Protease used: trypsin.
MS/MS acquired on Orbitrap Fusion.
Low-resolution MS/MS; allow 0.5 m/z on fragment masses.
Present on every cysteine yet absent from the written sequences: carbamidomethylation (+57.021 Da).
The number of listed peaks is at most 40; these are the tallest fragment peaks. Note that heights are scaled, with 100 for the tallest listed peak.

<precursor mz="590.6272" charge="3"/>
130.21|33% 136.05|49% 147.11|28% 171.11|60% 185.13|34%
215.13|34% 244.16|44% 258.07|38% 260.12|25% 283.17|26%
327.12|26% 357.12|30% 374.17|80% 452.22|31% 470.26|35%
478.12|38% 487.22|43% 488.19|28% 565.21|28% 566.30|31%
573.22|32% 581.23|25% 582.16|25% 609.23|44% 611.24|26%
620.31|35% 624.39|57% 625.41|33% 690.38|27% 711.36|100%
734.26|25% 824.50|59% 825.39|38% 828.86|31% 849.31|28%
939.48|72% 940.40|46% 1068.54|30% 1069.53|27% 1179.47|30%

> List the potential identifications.
- LGNSSDQEDLSHINIK, 0.99

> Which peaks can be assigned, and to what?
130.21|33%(unknown) 136.05|49%(unknown) 147.11|28%(y1) 171.11|60%(b2) 185.13|34%(unknown)
215.13|34%(unknown) 244.16|44%(y4 2+) 258.07|38%(unknown) 260.12|25%(y2) 283.17|26%(unknown)
327.12|26%(unknown) 357.12|30%(y9 3+ or y3-NH3) 374.17|80%(y3) 452.22|31%(unknown) 470.26|35%(y8 2+)
478.12|38%(unknown) 487.22|43%(y4) 488.19|28%(unknown) 565.21|28%(b11-H2O 2+ or b11-NH3 2+) 566.30|31%(unknown)
573.22|32%(unknown) 581.23|25%(unknown) 582.16|25%(unknown) 609.23|44%(unknown) 611.24|26%(unknown)
620.31|35%(unknown) 624.39|57%(y5) 625.41|33%(unknown) 690.38|27%(unknown) 711.36|100%(y6)
734.26|25%(y13-H2O 2+) 824.50|59%(y7) 825.39|38%(y7 isotope) 828.86|31%(y15 2+) 849.31|28%(unknown)
939.48|72%(y8) 940.40|46%(y8 isotope) 1068.54|30%(y9) 1069.53|27%(unknown) 1179.47|30%(unknown)

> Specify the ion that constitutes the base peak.
The peak at m/z 711.36 is assigned to y6, which represents the last 6 residues (SHINIK), charge 1+.

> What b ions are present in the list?
b2.

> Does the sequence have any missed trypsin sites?
None present.